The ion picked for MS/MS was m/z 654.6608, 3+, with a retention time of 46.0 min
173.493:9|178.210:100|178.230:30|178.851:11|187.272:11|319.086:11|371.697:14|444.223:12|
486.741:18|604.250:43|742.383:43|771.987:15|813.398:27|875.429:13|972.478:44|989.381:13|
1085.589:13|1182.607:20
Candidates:
* TAGNSEFLGK[+114.0429]TPGQNAQK, 60%
Observed mass: 1960.961 Da
Ion assignments: y7 at 742.383, y7++ at 371.697, y9 +K[+114.0429]T at 1085.589

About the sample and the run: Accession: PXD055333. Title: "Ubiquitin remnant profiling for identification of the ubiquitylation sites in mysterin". The sample derives from Homo sapiens. Recorded for this sample: strain: HEK293T; material: cells; genotype: mysterin wild type overexpression; extract: K-ε-GG ubiquitin remnant peptide enrichment. Proteolytic enzyme: trypsin. The instrument in this experiment was Orbitrap Fusion Lumos; ions were fragmented by HCD.